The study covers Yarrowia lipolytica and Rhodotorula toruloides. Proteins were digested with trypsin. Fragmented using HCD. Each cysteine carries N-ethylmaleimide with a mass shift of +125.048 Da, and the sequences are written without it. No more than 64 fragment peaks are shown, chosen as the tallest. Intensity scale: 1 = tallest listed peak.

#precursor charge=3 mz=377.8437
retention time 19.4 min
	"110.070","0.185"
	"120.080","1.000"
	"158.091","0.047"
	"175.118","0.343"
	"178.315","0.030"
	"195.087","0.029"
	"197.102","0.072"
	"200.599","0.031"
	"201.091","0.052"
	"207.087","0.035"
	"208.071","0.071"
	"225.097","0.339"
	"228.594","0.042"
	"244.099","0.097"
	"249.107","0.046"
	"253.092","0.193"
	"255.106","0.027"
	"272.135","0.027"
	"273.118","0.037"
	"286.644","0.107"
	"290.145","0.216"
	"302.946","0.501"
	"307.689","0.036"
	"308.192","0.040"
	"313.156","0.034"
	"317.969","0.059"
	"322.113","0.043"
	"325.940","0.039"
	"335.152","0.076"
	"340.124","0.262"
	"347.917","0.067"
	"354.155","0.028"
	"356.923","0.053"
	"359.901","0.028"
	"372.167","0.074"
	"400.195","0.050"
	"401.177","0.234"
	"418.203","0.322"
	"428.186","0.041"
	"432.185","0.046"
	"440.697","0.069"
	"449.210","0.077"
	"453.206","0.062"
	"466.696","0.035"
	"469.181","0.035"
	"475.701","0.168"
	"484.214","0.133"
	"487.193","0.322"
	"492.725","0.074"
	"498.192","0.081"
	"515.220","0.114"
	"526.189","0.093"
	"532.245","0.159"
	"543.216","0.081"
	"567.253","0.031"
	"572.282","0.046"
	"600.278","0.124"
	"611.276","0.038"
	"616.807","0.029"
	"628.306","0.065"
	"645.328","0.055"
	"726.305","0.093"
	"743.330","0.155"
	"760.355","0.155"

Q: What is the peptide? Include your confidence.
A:
1) FSHDLNQDR, confident, 99%

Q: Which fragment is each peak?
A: 120.080 -> immonium F | 175.118 -> y1 | 225.097 -> internal-SH | 487.193 -> b4 | 418.203 -> y3 | 340.124 -> internal-SHD | 401.177 -> y3-17 | 290.145 -> y2 | 253.092 -> internal-HD | 110.070 -> immonium H | 532.245 -> y4 | 760.355 -> y6 | 743.330 -> y6-17 | 484.214 -> y8-17(2+) | 600.278 -> b5 | 515.220 -> y4-17 | 244.099 -> b4(2+) | 449.210 -> y7(2+) | 372.167 -> b3 | 492.725 -> y8(2+) | 197.102 -> internal-SH-28 | 440.697 -> y7-17(2+) | 628.306 -> y5-17 | 453.206 -> internal-SHDL | 645.328 -> y5 | 201.091 -> y3-17(2+) | 400.195 -> y3-18 | 158.091 -> y1-17 | 572.282 -> a5 | 322.113 -> internal-SHD-18 | 273.118 -> y2-17 | 207.087 -> internal-SH-18 | 469.181 -> b4-18 | 200.599 -> y3-18(2+) | 354.155 -> b3-18 | 272.135 -> y2-18

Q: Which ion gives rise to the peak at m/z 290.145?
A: That peak, m/z 290.145, is y2: the last 2 residues (DR), charge 1+.

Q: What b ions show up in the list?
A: b3, b4 and b5.

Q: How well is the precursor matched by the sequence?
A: The mass error is -1.1 ppm, as the calculated m/z is 377.8441.